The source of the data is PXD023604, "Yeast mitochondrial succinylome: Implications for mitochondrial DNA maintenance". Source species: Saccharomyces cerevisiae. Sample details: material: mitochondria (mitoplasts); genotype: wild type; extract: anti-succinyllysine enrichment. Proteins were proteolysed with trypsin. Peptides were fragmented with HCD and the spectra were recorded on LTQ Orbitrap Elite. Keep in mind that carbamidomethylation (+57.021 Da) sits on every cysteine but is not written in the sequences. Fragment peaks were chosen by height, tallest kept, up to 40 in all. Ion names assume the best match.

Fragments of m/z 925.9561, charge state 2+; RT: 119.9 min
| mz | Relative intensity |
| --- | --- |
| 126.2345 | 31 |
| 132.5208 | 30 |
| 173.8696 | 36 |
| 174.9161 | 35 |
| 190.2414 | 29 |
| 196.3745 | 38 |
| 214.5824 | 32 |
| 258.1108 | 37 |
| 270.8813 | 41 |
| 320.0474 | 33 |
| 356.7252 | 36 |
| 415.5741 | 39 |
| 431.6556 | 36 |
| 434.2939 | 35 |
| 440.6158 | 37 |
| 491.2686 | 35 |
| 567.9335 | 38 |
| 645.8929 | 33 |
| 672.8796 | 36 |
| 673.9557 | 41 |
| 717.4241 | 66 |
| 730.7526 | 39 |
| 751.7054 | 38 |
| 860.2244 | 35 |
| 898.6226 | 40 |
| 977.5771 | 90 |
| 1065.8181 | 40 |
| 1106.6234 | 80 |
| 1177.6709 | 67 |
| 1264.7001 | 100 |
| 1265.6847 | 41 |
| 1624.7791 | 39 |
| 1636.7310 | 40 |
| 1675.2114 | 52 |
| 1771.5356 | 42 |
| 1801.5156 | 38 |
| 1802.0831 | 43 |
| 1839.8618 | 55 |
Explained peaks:
| m/z | ion |
|---|---|
| 1264.70 | y11 |
| 977.58 | y8 |
| 1106.62 | y9 |
| 1177.67 | y10 |
| 717.42 | y6 |
| 258.11 | b3 |
Possible sequences:
#1 AEGEAESAEFISK(+100.02)ALAK [75%]
#2 AEGEAESAEFISKALAK(+100.02) [10%]
Too few site-determining ions to place the modification firmly.
Source protein: Prohibitin-1 (PHB1, P40961)
Residues: 216-232
Observed mass: 1849.898 Da